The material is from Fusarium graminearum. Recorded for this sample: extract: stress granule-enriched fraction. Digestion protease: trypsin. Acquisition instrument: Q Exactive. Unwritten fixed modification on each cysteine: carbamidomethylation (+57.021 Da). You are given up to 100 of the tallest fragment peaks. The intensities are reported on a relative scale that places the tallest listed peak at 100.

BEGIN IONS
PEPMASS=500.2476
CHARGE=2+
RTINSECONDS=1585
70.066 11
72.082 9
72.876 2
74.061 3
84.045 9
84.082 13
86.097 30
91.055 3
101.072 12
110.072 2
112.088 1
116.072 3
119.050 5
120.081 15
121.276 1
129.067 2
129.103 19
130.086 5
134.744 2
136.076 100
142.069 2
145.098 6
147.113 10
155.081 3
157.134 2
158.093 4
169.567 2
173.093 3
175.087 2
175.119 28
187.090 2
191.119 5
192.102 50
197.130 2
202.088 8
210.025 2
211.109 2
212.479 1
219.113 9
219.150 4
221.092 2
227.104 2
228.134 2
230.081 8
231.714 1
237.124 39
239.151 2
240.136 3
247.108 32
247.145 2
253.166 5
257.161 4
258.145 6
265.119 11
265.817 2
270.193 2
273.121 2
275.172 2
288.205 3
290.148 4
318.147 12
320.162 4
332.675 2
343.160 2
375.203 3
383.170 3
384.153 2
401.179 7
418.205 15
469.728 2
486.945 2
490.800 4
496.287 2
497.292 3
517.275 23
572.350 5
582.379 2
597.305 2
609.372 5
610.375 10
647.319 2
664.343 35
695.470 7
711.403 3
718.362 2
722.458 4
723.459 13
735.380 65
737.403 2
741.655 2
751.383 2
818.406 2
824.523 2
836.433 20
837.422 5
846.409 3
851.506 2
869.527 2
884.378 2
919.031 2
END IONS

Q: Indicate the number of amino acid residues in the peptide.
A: The peptide has 8 residues.

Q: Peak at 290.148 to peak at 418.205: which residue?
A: The two peaks differ by 128.057; this matches glutamine (Q), residue mass 128.059.

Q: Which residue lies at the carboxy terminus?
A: Arginine, written R.

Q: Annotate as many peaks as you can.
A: [(72.082, "imm(V)"), (74.061, "imm(T)"), (84.045, "imm(Q-NH3)"), (101.072, "imm(Q)"), (112.088, "imm(R-NH3)"), (120.081, "imm(F)"), (136.076, "imm(Y)"), (145.098, "internal TA-CO"), (155.081, "internal TA-H2O"), (158.093, "y1-NH3"), (173.093, "internal TA"), (175.119, "y1"), (191.119, "internal AF-CO"), (219.113, "internal AF"), (219.150, "internal FV-CO"), (228.134, "internal VQ"), (237.124, "a2"), (247.108, "b2-H2O"), (247.145, "internal FV"), (265.119, "b2"), (273.121, "y2-NH3"), (290.148, "y2"), (318.147, "b3-H2O"), (320.162, "internal TAF"), (332.675, "y5++"), (343.160, "internal VQD"), (375.203, "internal FVQ"), (401.179, "y3-NH3"), (418.205, "y3"), (517.275, "y4"), (647.319, "y5-NH3"), (664.343, "y5"), (735.380, "y6"), (836.433, "y7")]

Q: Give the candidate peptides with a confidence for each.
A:
1. YTAFVQDR	99%

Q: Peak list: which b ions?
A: b2.